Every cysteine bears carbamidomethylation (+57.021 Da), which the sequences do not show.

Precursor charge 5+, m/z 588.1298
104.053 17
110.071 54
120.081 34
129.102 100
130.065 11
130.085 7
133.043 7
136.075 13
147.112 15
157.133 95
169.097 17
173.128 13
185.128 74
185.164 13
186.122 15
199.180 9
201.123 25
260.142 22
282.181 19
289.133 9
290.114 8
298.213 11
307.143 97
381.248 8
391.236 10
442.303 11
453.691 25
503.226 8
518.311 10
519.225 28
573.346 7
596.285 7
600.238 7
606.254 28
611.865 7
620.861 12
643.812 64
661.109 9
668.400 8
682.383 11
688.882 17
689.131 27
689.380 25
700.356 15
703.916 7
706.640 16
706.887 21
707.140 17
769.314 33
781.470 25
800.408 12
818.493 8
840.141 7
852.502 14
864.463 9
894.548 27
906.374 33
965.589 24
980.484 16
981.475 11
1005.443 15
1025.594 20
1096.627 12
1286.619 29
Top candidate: LALVQRNVAIMKSIIPAIVHYSPDCK
Chance of being right: 98%
PTMs: only the fixed ones
Matched intensity: 71%
Bond coverage: 15 of 25
Stretches of unproven order: L1-A2, V4-V8, I10-M11, S13-I14, P16-I18, P23-D24
Ion assignments: 104.05 [imm(M)], 110.07 [imm(H)], 129.10 [y1-H2O], 130.09 [y1-NH3], 133.04 [imm(C(cam))], 136.08 [imm(Y)], 147.11 [y1], 157.13 [a2], 169.10 [internal PA], 173.13 [internal SI-CO], 185.13 [b2], 201.12 [internal SI], 260.14 [internal MK], 282.18 [internal IPA], 289.13 [y2-H2O], 290.11 [y2-NH3], 298.21 [b3], 307.14 [y2], 381.25 [internal PAIV], 442.30 [internal KSII], 453.69 [y7 2+], 503.23 [y8 2+], 518.31 [internal PAIVH], 519.23 [y4], 606.25 [y5], 643.81 [y11 2+], 700.36 [y12 2+], 703.92 [b13-H2O 2+], 769.31 [y6], 800.41 [y14 2+], 864.46 [y15 2+], 894.55 [b8], 906.37 [y7], 965.59 [b9], 1005.44 [y8], 1286.62 [y11]

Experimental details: The material is from Homo sapiens. Conditions of this sample: material: ejaculated spermatozoa. The proteins were cleaved with trypsin. Frag. method: HCD.